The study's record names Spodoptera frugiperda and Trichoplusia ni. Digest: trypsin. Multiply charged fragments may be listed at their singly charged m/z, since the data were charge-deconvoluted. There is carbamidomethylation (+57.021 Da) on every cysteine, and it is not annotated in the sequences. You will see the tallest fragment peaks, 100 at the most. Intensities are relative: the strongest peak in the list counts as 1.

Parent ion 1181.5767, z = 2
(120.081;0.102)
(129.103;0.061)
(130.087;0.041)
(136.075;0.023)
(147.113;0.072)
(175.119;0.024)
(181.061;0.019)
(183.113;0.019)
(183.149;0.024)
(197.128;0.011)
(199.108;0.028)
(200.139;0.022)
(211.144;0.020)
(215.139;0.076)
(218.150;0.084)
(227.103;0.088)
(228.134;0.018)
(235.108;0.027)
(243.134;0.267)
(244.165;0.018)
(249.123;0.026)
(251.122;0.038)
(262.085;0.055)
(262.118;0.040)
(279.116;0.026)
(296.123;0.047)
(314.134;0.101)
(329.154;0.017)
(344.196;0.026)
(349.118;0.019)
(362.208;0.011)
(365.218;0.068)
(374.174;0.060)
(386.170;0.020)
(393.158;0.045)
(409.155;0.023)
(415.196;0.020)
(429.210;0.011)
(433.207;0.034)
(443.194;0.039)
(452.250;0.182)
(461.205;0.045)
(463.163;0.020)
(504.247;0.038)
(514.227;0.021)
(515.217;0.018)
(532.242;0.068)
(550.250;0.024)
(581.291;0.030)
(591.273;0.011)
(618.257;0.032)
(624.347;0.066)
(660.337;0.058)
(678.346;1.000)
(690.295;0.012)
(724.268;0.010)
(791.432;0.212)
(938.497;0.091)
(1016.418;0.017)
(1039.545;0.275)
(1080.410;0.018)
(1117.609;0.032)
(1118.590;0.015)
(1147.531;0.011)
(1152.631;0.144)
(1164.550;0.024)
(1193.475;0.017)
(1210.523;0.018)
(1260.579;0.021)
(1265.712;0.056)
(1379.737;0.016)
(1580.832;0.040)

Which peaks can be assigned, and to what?
y_1 147.113
y_2 218.150
y_3 365.218
y_4 452.250
y_5 581.291
y_6 678.346
y_7 791.432
y_8 938.497
y_9 1039.545
y_10 1152.631
y_11 1265.712
y_14 1580.832
b_2 243.134
b_3 374.174
b_10 1210.523
y_1-H2O 129.103
y_1-NH3 130.087
y_2-H2O 200.139
y_6-H2O 660.337
b_5-NH3 618.257
b_9-NH3 1080.410
a_2 215.139
internal-LP-CO 183.149
internal-PE-CO 199.108
internal-LP 211.144
internal-PE 227.103
internal-NL 228.134
internal-SF 235.108
internal-TF 249.123
internal-MF-CO 251.122
internal-NM[+15.9949] 262.085
internal-FN 262.118
internal-MF 279.116
internal-PES-H2O 296.123
internal-PES 314.134
internal-ITF-H2O 344.196
internal-NM[+15.9949]S 349.118
internal-ITF 362.208
internal-MFN 393.158
internal-FNM[+15.9949] 409.155
internal-SNNL 429.210
internal-PESF 461.205
internal-NM[+15.9949]SN 463.163
internal-PESFA 532.242
imm F 120.081

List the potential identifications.
LEMFNM[+15.9949]SNNLITFLPESFAK, probability 99%

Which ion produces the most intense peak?
The peak at m/z 678.346 comes from y_6, that is, the last 6 residues (PESFAK), charge 1+.

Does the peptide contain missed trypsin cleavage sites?
No missed cleavages.

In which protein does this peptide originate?
Leucine-rich repeat-containing protein 57 (LOC118262458, A0A2H1WH15, Spodoptera frugiperda), residues 86 to 105.

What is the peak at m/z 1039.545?
Identity of m/z 1039.545: y_9 - the last 9 residues (TFLPESFAK), charge 1+.